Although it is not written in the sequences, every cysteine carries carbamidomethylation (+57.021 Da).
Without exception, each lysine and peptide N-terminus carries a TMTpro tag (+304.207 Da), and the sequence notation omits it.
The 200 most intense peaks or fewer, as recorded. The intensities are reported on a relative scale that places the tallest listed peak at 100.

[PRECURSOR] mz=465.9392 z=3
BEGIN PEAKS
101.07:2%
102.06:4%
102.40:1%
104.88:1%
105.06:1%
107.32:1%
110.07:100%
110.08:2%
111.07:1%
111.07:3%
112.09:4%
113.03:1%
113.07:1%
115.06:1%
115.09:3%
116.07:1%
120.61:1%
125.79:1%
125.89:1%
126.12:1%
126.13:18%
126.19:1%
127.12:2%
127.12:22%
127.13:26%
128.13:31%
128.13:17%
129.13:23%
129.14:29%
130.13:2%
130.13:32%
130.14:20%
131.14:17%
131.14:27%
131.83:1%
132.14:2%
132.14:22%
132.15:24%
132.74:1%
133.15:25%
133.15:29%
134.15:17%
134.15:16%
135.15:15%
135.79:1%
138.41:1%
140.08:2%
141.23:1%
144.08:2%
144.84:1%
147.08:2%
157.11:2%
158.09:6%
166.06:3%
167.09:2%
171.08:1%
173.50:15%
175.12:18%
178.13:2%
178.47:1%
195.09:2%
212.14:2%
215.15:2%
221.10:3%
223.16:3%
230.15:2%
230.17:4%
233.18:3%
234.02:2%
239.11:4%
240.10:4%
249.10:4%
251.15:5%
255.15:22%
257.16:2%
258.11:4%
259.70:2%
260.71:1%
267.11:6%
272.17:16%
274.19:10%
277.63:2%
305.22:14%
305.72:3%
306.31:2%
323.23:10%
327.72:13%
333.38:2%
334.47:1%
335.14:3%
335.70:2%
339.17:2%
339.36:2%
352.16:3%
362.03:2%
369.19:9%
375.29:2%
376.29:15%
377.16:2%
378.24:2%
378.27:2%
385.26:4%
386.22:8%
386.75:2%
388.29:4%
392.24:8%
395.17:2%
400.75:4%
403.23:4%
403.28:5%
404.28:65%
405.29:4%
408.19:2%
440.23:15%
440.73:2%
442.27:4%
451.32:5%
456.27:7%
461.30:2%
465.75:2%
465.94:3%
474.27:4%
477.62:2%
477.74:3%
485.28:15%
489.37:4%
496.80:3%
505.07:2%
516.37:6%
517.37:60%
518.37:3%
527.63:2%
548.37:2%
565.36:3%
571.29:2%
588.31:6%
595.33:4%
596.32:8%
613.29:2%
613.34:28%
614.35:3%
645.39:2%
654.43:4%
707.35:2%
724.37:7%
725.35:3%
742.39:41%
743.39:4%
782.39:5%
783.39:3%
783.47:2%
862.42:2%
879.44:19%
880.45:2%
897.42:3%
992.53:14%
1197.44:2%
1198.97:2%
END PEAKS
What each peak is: {"175.12": "y1 +R", "272.17": "y2 +P", "386.22": "y3 +N", "485.28": "y4 +V", "613.34": "y5 +Q", "742.39": "y6 +E", "879.44": "y7 +H", "440.23": "y7^2", "992.53": "y8 +I", "404.28": "b1 +V", "517.37": "b2 +I", "654.43": "b3 +H", "327.72": "b3^2", "783.47": "b4 +E", "392.24": "b4^2", "456.27": "b5^2 +Q", "157.11": "y1-H2O", "158.09": "y1-NH3", "255.15": "y2-NH3", "369.19": "y3-NH3", "596.32": "y5-NH3", "724.37": "y6-H2O", "725.35": "y6-NH3", "862.42": "y7-NH3", "496.80": "b6-H2O^2", "376.29": "a1", "489.37": "a2", "465.94": "parent^3", "223.16": "int(IH-CO)", "239.11": "int(HE-CO)", "240.10": "int(EQ-H2O)", "249.10": "int(HE-H2O)", "251.15": "int(IH)", "258.11": "int(EQ)", "267.11": "int(HE)", "377.16": "int(HEQ-H2O)", "395.17": "int(HEQ)", "101.07": "immonium Q", "102.06": "immonium E", "110.07": "immonium H", "112.09": "immonium R-NH3", "305.22": "whole tag", "126.12": "reporter", "126.13": "reporter", "127.12": "reporter", "127.12": "reporter", "127.13": "reporter", "128.13": "reporter", "128.13": "reporter", "129.13": "reporter", "129.14": "reporter", "130.13": "reporter", "130.13": "reporter", "130.14": "reporter", "131.14": "reporter", "131.14": "reporter", "132.14": "reporter", "132.14": "reporter", "132.15": "reporter", "133.15": "reporter", "133.15": "reporter", "134.15": "reporter", "134.15": "reporter", "135.15": "reporter", "111.07": "immonium H iso1", "405.29": "b1 iso1", "440.73": "y7^2 iso1", "518.37": "b2 iso1", "614.35": "y5 iso1", "743.39": "y6 iso1", "880.45": "y7 iso1"}
Possible identities: {"VIHEQVNPR": 0.99}
Modified residues: only the fixed ones | Elemental formula: C55[13C]7H103N17[15N]2O17 | Precursor mass error: +0.2 ppm | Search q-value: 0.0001 | Neutral mass: 1394.796 Da

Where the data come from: The specimen is from Mus musculus. The protease used was trypsin. Note that the data were acquired on Orbitrap Fusion with HCD fragmentation.